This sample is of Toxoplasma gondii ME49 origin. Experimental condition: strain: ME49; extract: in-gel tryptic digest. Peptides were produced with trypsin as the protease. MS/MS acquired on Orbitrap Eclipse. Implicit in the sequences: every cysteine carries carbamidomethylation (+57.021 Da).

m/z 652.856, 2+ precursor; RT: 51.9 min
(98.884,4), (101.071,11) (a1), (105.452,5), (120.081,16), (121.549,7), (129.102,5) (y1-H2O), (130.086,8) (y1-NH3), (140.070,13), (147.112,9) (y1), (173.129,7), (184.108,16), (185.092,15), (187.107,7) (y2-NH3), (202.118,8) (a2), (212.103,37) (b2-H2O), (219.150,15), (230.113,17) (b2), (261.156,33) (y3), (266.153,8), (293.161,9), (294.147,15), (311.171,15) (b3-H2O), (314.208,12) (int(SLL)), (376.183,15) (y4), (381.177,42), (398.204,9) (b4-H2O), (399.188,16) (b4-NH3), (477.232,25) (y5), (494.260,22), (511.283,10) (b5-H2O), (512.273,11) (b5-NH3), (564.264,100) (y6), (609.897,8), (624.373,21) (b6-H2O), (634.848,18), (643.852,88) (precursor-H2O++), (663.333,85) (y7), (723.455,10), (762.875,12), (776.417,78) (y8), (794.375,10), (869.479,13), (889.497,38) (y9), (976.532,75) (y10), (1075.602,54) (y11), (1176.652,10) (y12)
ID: QTVSLLVSTDGGK, probability 0.99
PTMs: none
Monoisotopic mass: 1303.6983 Da
Bonds covered: 11 of 12
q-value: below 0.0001
From protein: Sortilin, putative (TGME49_290160, S8F3E1)
Stretches of unproven order: none